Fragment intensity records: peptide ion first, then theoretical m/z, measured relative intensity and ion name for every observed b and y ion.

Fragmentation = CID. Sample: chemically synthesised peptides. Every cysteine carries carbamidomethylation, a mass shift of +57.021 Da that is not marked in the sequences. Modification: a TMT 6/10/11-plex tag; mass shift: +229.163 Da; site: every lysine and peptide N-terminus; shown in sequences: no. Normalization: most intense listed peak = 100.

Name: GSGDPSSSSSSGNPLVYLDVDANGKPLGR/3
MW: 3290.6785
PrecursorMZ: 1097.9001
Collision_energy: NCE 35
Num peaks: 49
374.224 1 b2
428.782 2 y6++
431.245 2 b3
442.277 5 y4
521.322 25 y8++
546.272 48 b4
628.370 18 y10++
643.325 1 b5
685.883 2 y11++
730.357 4 b6
742.425 2 y12++
799.535 2 y5
817.389 3 b7
823.957 6 y13++
856.557 3 y6
873.491 2 y14++
904.421 4 b8
970.600 3 y7
978.559 9 y16++
991.453 4 b9
1035.581 3 y17++
1041.637 13 y8
1064.092 4 y18++
1078.485 5 b10
1107.608 1 y19++
1151.124 2 y20++
1156.664 7 y9
1165.517 2 b11
1194.640 3 y21++
1222.538 2 b12
1238.156 3 y22++
1255.732 8 y10
1281.672 3 y23++
1336.581 15 b13
1370.759 10 y11
1373.714 100 y25++
1425.712 11 b25++
1459.738 3 y27++
1483.843 7 y12
1503.254 1 y28++
1530.780 2 b27++
1546.718 2 b15
1559.291 6 b28++
1645.787 4 b16
1646.906 13 y13
1745.975 3 y14
1808.850 1 b17
1921.934 1 b18
1956.112 1 y16

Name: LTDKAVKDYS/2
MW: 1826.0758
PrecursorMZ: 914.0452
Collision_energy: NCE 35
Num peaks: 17
343.254 2 b1
384.140 2 y3
444.302 1 b2
559.329 13 b3
634.884 22 y7++
692.398 1 y8++
722.479 8 b7++
741.398 5 y4
742.922 3 y9++
779.992 100 b8++
840.466 3 y5
861.524 16 b9++
987.624 3 b5
1086.692 4 b6
1268.761 12 y7
1383.788 1 y8
1484.836 3 y9

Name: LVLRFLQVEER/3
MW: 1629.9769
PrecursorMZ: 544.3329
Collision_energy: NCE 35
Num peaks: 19
175.119 7 y1
304.162 28 y2
343.254 3 b1
356.258 6 b4++
429.792 1 b5++
433.204 2 y3
442.323 5 b2
486.334 3 b6++
532.273 4 y4
550.363 6 b7++
555.407 2 b3
595.338 1 y9++
599.897 12 b8++
644.872 4 y10++
660.331 5 y5
664.419 100 b9++
728.940 31 b10++
773.415 3 y6
920.484 4 y7

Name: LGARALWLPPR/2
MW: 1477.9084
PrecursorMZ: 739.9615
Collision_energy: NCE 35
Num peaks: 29
272.172 3 y2
334.698 2 y5++
343.254 14 b1
369.224 29 y3
400.276 9 b2
406.271 3 b6++
426.758 2 y7++
471.313 7 b3
482.309 13 y4
499.311 17 b7++
504.809 5 y8++
540.327 3 y9++
555.853 33 b8++
568.838 7 y10++
604.379 36 b9++
627.414 15 b4
652.906 22 b10++
668.388 15 y5
698.451 5 b5
781.472 8 y6
811.535 7 b6
852.509 25 y7
997.614 28 b7
1008.610 2 y8
1079.647 2 y9
1110.698 100 b8
1136.669 6 y10
1207.751 5 b9
1304.804 20 b10

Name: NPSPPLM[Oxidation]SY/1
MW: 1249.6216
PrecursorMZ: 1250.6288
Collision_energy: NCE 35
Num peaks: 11
441.266 2 b2
528.298 26 b3
529.233 1 y4
625.351 2 b4
626.285 2 y5
723.338 100 y6
810.370 2 y7
835.488 17 b6
907.423 49 y8
982.523 22 b7
1069.555 16 b8

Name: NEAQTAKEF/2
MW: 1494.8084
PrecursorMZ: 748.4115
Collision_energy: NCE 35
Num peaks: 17
344.213 12 b1
473.256 28 b2
476.769 2 y6++
512.287 3 y7++
544.293 18 b3
576.809 3 y8++
601.351 52 b7++
652.387 22 y3
665.872 100 b8++
672.351 20 b4
723.424 15 y4
773.399 6 b5
824.472 20 y5
844.436 8 b6
952.530 12 y6
1023.567 31 y7
1152.610 12 y8

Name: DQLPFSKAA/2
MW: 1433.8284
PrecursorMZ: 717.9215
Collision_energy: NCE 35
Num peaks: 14
345.197 22 b1
473.256 44 b2
518.350 5 y3
586.340 48 b3
605.382 10 y4
637.879 38 b7++
673.398 41 b8++
683.393 3 b4
752.450 4 y5
830.461 5 b5
849.503 100 y6
917.493 4 b6
962.587 15 y7
1090.646 13 y8

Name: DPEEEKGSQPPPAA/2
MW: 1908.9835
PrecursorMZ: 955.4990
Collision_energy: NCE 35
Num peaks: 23
345.197 14 b1
355.198 17 y4
452.250 55 y5
571.292 4 b3
622.332 2 b7++
665.848 6 b8++
700.335 6 b4
729.877 53 b9++
778.404 36 b10++
783.404 3 y13++
826.930 22 b11++
829.378 6 b5
875.457 5 b12++
910.975 33 b13++
1081.620 4 y9
1186.636 5 b6
1210.663 4 y10
1243.657 3 b7
1330.689 7 b8
1339.706 3 y11
1458.748 100 b9
1555.800 4 b10
1565.801 16 y13

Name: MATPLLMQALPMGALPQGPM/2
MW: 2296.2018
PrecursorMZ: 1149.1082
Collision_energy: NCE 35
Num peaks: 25
432.191 1 y4
529.244 33 y5
533.295 1 b3
642.328 11 y6
713.365 1 y7
743.432 3 b5
770.387 3 y8
856.516 19 b6
901.427 2 y9
987.557 7 b7
998.480 100 y10
1111.564 11 y11
1115.615 5 b8
1182.601 4 y12
1186.653 11 b9
1299.737 88 b10
1310.660 5 y13
1441.700 4 y14
1527.830 3 b12
1584.851 1 b13
1655.888 14 b14
1764.921 3 y17
1768.973 43 b15
1865.969 2 y18
1937.006 1 y19